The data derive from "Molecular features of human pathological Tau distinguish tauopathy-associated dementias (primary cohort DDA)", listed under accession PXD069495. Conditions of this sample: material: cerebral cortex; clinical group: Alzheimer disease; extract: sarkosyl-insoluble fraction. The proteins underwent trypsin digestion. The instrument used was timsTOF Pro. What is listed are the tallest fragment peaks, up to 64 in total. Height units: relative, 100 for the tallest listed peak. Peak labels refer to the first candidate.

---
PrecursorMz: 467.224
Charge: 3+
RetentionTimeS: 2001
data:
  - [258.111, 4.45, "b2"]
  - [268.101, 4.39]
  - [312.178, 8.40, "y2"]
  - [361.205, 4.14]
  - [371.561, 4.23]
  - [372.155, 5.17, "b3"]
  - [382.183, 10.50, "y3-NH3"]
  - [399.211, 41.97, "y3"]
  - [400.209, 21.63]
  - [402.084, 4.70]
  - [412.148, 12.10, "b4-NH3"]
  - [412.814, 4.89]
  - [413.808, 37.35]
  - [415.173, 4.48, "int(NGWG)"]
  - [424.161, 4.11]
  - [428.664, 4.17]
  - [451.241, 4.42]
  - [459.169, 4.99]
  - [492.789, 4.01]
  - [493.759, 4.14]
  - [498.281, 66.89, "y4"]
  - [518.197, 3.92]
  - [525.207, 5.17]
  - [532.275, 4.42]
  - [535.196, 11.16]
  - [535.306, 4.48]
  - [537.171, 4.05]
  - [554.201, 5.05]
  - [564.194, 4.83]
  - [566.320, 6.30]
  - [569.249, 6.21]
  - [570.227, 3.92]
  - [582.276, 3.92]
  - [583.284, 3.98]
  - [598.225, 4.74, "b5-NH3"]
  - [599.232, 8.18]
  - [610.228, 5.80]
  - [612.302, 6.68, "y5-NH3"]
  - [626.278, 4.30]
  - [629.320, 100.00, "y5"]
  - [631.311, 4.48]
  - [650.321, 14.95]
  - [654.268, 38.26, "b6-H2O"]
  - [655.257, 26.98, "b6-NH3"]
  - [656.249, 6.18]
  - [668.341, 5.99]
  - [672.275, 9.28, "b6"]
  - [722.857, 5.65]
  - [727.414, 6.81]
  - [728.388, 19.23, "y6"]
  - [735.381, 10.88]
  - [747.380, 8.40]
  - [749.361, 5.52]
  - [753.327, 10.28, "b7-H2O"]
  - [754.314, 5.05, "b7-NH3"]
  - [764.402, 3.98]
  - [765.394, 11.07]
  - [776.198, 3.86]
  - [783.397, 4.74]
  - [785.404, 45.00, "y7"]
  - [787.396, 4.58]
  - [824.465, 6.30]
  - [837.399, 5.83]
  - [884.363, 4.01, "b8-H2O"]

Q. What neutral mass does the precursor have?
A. The m/z less the proton mass (1.00728), all multiplied by 3, is 1398.650 Da.

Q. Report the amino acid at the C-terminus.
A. Arginine, R.

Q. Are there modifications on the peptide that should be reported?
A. None.

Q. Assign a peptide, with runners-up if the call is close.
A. QENGWGVMVSHR
Match confidence: 99%